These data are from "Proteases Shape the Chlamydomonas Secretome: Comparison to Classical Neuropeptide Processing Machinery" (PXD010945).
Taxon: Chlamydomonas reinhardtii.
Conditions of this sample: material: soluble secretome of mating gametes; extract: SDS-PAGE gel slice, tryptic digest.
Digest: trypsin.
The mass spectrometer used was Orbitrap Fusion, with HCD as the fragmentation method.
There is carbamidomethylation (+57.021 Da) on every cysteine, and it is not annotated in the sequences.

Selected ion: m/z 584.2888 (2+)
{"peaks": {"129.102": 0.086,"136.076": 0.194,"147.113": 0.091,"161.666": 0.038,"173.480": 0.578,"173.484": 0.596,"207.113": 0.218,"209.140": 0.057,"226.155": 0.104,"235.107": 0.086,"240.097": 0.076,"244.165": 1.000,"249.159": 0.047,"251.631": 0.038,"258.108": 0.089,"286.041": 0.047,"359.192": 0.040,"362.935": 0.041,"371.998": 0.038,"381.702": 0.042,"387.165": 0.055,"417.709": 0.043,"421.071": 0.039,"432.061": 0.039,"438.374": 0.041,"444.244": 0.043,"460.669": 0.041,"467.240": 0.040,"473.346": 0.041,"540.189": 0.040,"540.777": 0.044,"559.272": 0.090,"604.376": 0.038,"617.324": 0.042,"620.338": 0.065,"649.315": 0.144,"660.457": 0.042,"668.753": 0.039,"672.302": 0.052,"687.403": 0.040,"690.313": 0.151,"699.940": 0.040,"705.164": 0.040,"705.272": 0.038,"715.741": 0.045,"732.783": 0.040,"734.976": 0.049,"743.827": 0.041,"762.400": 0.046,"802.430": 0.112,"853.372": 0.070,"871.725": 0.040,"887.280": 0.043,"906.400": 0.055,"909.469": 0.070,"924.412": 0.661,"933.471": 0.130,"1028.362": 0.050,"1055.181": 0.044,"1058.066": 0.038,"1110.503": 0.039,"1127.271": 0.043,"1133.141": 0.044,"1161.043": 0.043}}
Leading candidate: AYMDSLKDPK (prob. 99%)
Mods: none | Monoisotopic mass: 1166.5642 Da | Share of listed intensity explained: 45% | Backbone bonds with an ion: 6 of 9 | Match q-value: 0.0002
Peak annotations:
y1-H2O	129.10
imm. Y	136.08
y1	147.11
a2	207.11
y2-H2O	226.16
b2	235.11
y2	244.17
y3	359.19
internal DSLK	444.24
y8 2+	467.24
y6	687.40
y7	802.43
b8-H2O	906.40
b8	924.41
y8	933.47